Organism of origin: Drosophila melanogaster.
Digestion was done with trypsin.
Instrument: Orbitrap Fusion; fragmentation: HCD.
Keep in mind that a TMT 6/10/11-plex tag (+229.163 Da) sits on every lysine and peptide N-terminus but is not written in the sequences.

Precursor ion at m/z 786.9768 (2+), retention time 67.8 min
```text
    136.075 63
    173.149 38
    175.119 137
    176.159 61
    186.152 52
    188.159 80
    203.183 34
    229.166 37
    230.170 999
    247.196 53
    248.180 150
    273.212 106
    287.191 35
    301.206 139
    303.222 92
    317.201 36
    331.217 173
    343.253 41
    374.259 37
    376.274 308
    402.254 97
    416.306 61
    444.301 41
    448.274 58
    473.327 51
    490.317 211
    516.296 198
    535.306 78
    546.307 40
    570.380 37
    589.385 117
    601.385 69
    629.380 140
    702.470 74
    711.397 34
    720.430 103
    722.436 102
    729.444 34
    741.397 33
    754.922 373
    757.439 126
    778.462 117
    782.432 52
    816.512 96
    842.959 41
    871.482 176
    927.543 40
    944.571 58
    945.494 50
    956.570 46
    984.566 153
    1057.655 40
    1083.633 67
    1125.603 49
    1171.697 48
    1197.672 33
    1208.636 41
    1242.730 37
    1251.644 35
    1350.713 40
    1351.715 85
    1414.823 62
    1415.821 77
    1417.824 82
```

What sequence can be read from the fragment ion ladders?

The precursor is at m/z 786.9768, its charge is 2+, and its neutral mass is 1571.939 Da.

y ladder, starting at 19.018 for water plus a proton, read from the C-terminus:
y1 376.274: +357.256 = K(+229.16)
y2 490.317: +114.043 = N
y3 589.385: +99.068 = V
y4 702.470: +113.085 = L/I
y5 816.512: +114.042 = N
y6 944.571: +128.059 = Q
y7 1057.655: +113.084 = L/I
y8 1171.697: +114.042 = N
y9 1242.730: +71.033 = A
Step from the last y ion to MH+: 330.22 = T with the terminal +229.16

From a start of one proton (1.007), the b ions read from the N-terminal end:
b1 331.217: +330.210 = T with the terminal +229.16
b2 402.254: +71.037 = A
b3 516.296: +114.042 = N
b4 629.380: +113.084 = L/I
b5 757.439: +128.059 = Q
b6 871.482: +114.043 = N
b7 984.566: +113.084 = L/I
b8 1083.633: +99.067 = V
b9 1197.672: +114.039 = N
The last b ion falls 357.26 short of MH+ minus water, which corresponds to K(+229.16)

The peptide comes out as TANLQNLVNK, calculated mass 1571.940 Da. Caveat: nothing in these steps tells L from I.

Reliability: 99%
Assignments: 230.170 intact tag; 303.222 a1; 331.217 b1; 374.259 a2; 376.274 y1; 402.254 b2; 490.317 y2; 516.296 b3; 589.385 y3; 601.385 a4; 629.380 b4; 702.470 y4; 729.444 a5; 757.439 b5; 778.462 precursor-NH3²⁺; 816.512 y5; 871.482 b6; 927.543 y6-NH3; 944.571 y6; 956.570 a7; 984.566 b7; 1057.655 y7; 1083.633 b8; 1171.697 y8; 1197.672 b9; 1242.730 y9